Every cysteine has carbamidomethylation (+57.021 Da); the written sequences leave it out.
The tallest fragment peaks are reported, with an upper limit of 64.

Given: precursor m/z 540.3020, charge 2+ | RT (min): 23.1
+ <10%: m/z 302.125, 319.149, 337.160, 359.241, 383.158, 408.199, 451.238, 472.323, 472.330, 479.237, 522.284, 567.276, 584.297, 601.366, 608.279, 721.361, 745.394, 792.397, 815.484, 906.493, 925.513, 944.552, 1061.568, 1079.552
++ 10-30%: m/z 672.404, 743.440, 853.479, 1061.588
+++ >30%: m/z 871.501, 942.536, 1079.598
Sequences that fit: {"HAQAAELAIR": 0.99}
Modified residues: none
Molecular formula: C46H78N16O14
Explained intensity: 86%
Observed mass: 1078.589 Da
What each peak is:
- y(3), 359.241
- y(4), 472.323
- y(5), 601.366
- y(6), 672.404
- y(7), 743.440
- y(8), 871.501
- y(9), 942.536
- b(3), 337.160
- b(4), 408.199
- b(5), 479.237
- b(6), 608.279
- b(7), 721.361
- b(8), 792.397
- y(9)-NH3, 925.513
- b(3)-H2O, 319.149
- a(5), 451.238
- precursor, 1079.598

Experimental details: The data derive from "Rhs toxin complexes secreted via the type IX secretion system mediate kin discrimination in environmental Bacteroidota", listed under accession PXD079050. Source organism: Chryseobacterium nematophagum. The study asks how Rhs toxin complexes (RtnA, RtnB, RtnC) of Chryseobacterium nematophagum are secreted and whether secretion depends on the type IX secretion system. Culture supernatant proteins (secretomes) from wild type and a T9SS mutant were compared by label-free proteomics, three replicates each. Experimental condition: material: culture supernatant (secreted proteins); time: overnight culture; extract: TCA precipitation. Proteins were subjected to digestion with trypsin. What were the spectra measured on? timsTOF HT.